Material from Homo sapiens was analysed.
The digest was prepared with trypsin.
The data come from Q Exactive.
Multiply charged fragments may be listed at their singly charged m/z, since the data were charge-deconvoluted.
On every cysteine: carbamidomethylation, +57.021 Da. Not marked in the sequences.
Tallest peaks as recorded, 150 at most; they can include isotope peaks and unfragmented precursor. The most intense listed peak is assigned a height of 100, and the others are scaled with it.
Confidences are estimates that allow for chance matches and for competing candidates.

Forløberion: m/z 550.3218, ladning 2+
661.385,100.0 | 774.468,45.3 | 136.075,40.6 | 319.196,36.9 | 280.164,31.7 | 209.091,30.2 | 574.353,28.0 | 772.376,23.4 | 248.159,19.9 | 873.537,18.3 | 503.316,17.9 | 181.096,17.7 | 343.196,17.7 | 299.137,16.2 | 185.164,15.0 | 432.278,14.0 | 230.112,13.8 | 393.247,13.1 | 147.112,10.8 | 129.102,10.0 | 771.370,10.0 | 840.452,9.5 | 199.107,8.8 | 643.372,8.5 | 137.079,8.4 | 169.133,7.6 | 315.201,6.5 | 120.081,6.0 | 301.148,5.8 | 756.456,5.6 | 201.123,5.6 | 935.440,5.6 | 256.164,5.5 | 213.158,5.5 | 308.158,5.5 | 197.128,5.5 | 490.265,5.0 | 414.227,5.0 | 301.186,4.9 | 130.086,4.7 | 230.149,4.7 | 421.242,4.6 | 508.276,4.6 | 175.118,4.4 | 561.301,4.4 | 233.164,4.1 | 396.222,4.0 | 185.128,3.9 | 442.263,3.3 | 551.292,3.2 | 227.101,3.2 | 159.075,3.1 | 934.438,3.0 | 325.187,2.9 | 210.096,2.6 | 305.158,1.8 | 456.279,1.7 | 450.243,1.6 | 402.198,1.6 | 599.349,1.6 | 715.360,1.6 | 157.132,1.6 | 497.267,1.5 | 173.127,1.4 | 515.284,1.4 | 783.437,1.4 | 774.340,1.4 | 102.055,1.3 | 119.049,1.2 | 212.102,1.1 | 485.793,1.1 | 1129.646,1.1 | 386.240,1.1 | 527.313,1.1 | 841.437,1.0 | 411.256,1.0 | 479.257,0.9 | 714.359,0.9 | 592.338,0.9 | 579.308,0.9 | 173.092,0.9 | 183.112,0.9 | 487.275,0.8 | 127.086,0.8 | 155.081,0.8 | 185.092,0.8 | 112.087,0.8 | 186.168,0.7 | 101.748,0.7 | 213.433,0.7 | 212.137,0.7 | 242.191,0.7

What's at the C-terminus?
Lysine (K)

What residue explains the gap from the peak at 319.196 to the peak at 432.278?
The match is leucine or isoleucine (L/I): gap 113.082, residue mass 113.084.

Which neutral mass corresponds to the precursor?
That works out to 1098.629 Da: (m/z − 1.00728) × 2.

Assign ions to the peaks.
147.112 -> y1 +K, 248.159 -> y2 +T, 319.196 -> y3 +A, 432.278 -> y4 +I, 503.316 -> y5 +A, 574.353 -> y6 +A, 661.385 -> y7 +S, 774.468 -> y8 +L, 873.537 -> y9 +V, 485.793 -> y10++ +P, 227.101 -> b2 +EP, 129.102 -> y1-H2O, 130.086 -> y1-NH3, 230.149 -> y2-H2O, 301.186 -> y3-H2O, 643.372 -> y7-H2O, 756.456 -> y8-H2O, 209.091 -> b2-H2O, 308.158 -> b3-H2O, 421.242 -> b4-H2O, 508.276 -> b5-H2O, 579.308 -> b6-H2O, 102.055 -> a1, 199.107 -> a2, 155.081 -> AT-H2O internal, 157.132 -> AI-CO internal, 159.075 -> SA internal, 169.133 -> PV-CO internal, 173.092 -> AT internal, 173.127 -> LS-CO internal, 183.112 -> LS-H2O internal, 185.128 -> AI internal, 185.164 -> VL-CO internal, 197.128 -> PV internal, 201.123 -> LS internal, 212.102 -> SAA-H2O internal, 213.158 -> VL internal, 230.112 -> SAA internal, 256.164 -> AAI internal, 343.196 -> LSAA internal, 186.168 -> VL-CO internal isotope, 210.096 -> b2-H2O isotope

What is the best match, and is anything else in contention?
1. EPVLSAAIATK [99%]

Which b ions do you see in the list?
b2.

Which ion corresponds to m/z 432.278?
m/z 432.278 is identified as y4, representing the last 4 residues (IATK), charge 1+.

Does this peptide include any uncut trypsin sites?
None.

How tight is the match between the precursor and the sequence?
The m/z should be 550.3215 in theory, so the error is +0.5 ppm.